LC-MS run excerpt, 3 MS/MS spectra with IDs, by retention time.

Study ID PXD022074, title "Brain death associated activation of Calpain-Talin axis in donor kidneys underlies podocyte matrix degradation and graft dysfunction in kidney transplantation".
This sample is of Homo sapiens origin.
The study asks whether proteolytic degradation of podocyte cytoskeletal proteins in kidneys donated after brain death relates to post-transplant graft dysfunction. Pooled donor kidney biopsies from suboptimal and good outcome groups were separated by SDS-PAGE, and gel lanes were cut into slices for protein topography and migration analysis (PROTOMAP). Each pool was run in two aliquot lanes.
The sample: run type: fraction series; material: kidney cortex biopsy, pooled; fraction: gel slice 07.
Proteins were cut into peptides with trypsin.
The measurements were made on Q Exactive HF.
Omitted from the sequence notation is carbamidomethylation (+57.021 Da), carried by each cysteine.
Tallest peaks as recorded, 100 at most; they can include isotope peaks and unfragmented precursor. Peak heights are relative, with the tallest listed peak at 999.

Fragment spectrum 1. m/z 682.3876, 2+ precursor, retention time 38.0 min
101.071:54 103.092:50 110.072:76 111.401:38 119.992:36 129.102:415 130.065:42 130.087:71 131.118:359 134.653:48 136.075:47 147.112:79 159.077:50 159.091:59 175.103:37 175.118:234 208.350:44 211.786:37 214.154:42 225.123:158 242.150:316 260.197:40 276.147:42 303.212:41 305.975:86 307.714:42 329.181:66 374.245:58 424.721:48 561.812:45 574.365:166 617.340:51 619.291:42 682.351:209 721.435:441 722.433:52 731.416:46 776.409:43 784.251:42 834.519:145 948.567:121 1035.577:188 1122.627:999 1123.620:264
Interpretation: LQSSNIFTVAKR [99%]
Error: -1.0 ppm
Intensity explained: 62%
What each peak is:
101.071,imm. Q
175.118,y1
214.154,a2
225.123,b2-NH3
242.150,b2
303.212,y2
329.181,b3
374.245,y3
561.812,y10(2+)
574.365,y5
617.340,y11-NH3(2+)
721.435,y6
722.433,y6 isotope
834.519,y7
948.567,y8
1035.577,y9
1122.627,y10
1123.620,y10 isotope

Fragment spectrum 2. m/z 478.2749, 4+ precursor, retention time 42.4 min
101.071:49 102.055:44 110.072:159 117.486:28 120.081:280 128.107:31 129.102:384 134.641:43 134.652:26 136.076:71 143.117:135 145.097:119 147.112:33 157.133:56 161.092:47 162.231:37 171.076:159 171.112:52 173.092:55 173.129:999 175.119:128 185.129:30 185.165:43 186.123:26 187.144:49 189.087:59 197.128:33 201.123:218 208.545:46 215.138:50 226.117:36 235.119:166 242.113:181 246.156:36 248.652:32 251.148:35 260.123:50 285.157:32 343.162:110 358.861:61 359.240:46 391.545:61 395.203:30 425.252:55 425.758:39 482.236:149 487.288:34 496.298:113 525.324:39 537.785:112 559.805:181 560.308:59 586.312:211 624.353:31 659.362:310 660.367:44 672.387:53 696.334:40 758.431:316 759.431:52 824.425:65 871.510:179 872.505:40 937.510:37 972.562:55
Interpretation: KLVAIVDPHIKVDSGYR [99%]
Error: -4.2 ppm
Intensity explained: 17%
What each peak is:
110.072,imm. H
136.076,imm. Y
175.119,y1
358.861,y9(3+)
395.203,y3
482.236,y4
487.288,b9(2+)
537.785,y9(2+)
586.312,y10(2+)
696.334,y6
824.425,y7
937.510,y8

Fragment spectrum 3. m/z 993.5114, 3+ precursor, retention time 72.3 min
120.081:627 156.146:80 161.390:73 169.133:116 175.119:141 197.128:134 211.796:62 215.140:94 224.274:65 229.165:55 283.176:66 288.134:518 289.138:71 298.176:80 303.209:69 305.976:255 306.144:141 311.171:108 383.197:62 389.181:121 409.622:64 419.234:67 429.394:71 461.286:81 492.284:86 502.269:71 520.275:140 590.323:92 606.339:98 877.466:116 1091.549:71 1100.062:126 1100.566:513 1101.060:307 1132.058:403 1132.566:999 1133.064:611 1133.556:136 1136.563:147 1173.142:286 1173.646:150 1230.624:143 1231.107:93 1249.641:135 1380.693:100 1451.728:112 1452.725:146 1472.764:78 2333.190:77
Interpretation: ASFITPVPGGVGPM(+15.99)TVAMLMQSTVESAKR [90%]
Error: +1.6 ppm
Intensity explained: 64%
What each peak is:
120.081,imm. F
169.133,int PV-CO
175.119,y1
197.128,int PV
215.140,int IT
288.134,b3-H2O
289.138,b3-H2O isotope
298.176,int TPV
303.209,y2
306.144,b3
311.171,int VPGG
419.234,b4
461.286,y4
502.269,b5-H2O
520.275,b5
590.323,y5
877.466,y8
1100.062,y22-CH4SO(2+)
1132.058,y22(2+)
1132.566,y22(2+) isotope
1133.064,y22(2+) 2nd isotope
1136.563,y10
1249.641,y11
1380.693,y12
1451.728,y13
1452.725,y13 isotope